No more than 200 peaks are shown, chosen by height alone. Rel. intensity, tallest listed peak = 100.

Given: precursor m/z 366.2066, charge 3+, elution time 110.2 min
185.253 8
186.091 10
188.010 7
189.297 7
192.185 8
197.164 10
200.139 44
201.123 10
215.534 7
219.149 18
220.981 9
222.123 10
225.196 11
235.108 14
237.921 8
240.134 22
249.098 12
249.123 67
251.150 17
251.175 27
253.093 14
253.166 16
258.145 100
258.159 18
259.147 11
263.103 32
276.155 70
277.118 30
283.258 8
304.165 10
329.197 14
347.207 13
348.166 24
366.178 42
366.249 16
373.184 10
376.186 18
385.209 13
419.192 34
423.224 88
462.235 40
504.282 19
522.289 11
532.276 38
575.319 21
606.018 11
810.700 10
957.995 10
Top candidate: AKFDLVFEK (very high)
Protein match: Membrane protein (CT0632, Q8KEQ4)
Position in protein: 269-277
Species: Chlorobaculum tepidum
Peak assignments: 276.155 -> y2; 423.224 -> y3; 522.289 -> y4; 200.139 -> b2; 347.207 -> b3; 462.235 -> b4; 575.319 -> b5; 258.145 -> y2-H2O; 504.282 -> y4-H2O; 329.197 -> b3-H2O; 235.108 -> int. FD-CO; 249.123 -> int. FE-CO; 263.103 -> int. FD; 277.118 -> int. FE; 376.186 -> int. FDL; 259.147 -> y2-H2O isotope

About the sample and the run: Material from Chlorobaculum tepidum TLS was analysed. Sample details: material: whole cell lysate; time: 20 hours post incubation. Digestion protease: trypsin. The peptide ions were fragmented by HCD.